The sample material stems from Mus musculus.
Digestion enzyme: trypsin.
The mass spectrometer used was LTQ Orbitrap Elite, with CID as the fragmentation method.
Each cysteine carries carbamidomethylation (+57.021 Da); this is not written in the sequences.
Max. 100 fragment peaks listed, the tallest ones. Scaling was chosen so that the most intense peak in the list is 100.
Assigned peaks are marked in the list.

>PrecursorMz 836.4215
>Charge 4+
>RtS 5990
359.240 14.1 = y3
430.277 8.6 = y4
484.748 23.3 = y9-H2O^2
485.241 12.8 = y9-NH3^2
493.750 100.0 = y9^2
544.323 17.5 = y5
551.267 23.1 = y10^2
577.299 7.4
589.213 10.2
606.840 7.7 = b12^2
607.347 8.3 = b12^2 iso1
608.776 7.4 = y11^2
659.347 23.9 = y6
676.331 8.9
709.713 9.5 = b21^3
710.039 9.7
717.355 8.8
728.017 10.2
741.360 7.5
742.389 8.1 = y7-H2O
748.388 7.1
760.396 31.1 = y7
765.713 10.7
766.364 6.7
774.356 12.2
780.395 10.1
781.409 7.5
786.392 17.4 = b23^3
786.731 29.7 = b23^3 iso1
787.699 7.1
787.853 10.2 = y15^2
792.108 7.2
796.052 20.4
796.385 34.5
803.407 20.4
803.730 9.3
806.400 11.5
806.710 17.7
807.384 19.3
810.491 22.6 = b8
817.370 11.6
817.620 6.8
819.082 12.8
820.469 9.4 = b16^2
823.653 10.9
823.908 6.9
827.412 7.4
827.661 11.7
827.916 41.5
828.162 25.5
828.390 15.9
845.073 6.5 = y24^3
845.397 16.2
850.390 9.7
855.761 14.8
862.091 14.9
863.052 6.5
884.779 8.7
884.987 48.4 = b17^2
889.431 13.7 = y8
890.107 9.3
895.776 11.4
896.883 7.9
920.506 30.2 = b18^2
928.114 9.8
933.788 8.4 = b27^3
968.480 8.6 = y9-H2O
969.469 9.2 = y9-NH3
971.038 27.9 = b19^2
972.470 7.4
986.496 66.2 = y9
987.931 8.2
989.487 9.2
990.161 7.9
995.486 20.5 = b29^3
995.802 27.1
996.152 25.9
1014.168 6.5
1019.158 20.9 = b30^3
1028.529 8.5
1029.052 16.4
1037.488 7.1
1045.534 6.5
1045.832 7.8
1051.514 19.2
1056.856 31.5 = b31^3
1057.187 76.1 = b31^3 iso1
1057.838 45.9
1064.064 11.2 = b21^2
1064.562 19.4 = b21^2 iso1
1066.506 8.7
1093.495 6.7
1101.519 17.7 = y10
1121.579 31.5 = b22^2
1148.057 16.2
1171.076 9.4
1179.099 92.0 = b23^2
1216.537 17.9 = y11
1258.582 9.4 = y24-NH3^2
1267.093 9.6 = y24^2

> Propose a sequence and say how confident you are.
GRILEGAIPGTFVTRAEATDADDPETDNAALR
P(correct): 0.99

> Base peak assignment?
The ion y9^2 accounts for m/z 493.750: the last 9 residues (PETDNAALR), charge 2+.

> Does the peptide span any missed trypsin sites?
Yes: after R2 and R15 (2 in all).